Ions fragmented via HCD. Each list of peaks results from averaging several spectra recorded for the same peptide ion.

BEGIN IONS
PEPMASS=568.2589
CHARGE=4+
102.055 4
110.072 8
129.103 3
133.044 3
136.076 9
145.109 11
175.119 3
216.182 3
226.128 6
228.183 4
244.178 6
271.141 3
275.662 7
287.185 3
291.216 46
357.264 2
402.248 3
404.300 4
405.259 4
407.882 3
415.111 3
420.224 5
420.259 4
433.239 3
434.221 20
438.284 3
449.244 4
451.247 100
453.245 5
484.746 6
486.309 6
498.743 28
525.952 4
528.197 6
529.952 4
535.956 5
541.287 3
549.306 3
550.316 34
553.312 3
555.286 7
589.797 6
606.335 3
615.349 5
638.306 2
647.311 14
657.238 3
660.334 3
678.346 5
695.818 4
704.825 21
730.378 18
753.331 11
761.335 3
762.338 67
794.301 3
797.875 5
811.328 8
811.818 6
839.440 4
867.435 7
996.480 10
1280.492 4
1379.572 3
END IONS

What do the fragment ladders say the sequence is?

With a charge of 4+, the precursor at m/z 568.2589 amounts to 2269.006 Da as a neutral molecule.

For the y series, read from the C-terminus and start from water plus a proton (19.018):
y1 291.216: +272.198 = K(+144.10)
y 451.247: +160.031 = a gap that could be C + G
y 550.316: +99.069 = V
Step from the last y ion to MH+: 1719.70 = a gap, not read here

b series from the N-terminal end, starting value H+ (1.007):
b1 244.178: +243.171 = V with the terminal +144.10
b2 357.264: +113.086 = L/I
b3 486.309: +129.045 = E
b4 615.349: +129.040 = E
b5 730.378: +115.029 = D
b6 867.435: +137.057 = H
b7 996.480: +129.045 = E

The complement of y 550.316 lies 724.23 from b 996.480: a gap, not read here

These steps get as far as [iTRAQ4plex]-VLEEDHE[724.23]V[160.031]K[iTRAQ4plex], leaving the gaps open. L is written for L/I.

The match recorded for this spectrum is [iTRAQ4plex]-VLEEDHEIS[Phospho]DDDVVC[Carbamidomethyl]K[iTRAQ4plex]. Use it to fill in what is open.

- IS[Phospho]DDDV: calculated 724.232, observed 724.23
- C[Carbamidomethyl]: calculated 160.031, observed 160.031
Its calculated mass is 2269.006 Da, and the precursor gives 2269.006.

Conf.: almost certain
Peak annotations:
| m/z | ion |
|---|---|
| 102.055 | Imm-E |
| 110.072 | Imm-H |
| 133.044 | Imm-C(cam) |
| 145.109 | tag ion |
| 216.182 | a1 |
| 226.128 | y2++ |
| 244.178 | b1 |
| 275.662 | y3++ |
| 291.216 | y1 |
| 357.264 | b2 |
| 433.239 | y2-H2O |
| 434.221 | b6++ |
| 451.247 | y2 |
| 486.309 | b3 |
| 498.743 | b7++ |
| 550.316 | y3 |
| 555.286 | b8++ |
| 589.797 | b9-H3PO4++ |
| 615.349 | b4 |
| 647.311 | b10-H3PO4++ |
| 704.825 | b11-H3PO4++ |
| 730.378 | b5 |
| 762.338 | b12-H3PO4++ |
| 811.328 | b12++ |
| 811.818 | b12++ M+1 |
| 839.440 | a6 |
| 867.435 | b6 |
| 996.480 | b7 |